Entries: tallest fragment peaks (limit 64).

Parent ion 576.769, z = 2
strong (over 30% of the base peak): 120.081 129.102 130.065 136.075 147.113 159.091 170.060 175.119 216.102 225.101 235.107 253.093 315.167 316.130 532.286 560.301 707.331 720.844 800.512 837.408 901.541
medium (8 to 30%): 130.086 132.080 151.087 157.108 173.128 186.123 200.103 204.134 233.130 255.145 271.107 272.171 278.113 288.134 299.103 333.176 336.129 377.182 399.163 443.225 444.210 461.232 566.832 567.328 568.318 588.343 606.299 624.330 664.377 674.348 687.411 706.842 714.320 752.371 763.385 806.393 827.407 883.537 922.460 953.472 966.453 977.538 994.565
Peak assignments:
| m/z | ion |
|---|---|
| 129.102 | y1-H2O |
| 130.086 | y1-NH3 |
| 136.075 | imm Y |
| 147.113 | y1 |
| 159.091 | imm W |
| 186.123 | y2-H2O |
| 204.134 | y2 |
| 288.134 | a2 |
| 315.167 | y3-H2O |
| 316.130 | b2 |
| 333.176 | y3 |
| 377.182 | YNV internal |
| 443.225 | y4-H2O |
| 444.210 | y4-NH3 |
| 461.232 | y4 |
| 560.301 | y5 |
| 674.348 | y6 |
| 837.408 | y7 |
| 966.453 | y8 |
Leading candidate: WEYNVQEGK
Match probability: 99%
Could also be: none
Mods: none; Observed mass: 1151.523 Da; Order not fixed by the main ion series: none

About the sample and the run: Proteolysis: trypsin. Instrument used: Q Exactive. Fragmentation used: HCD.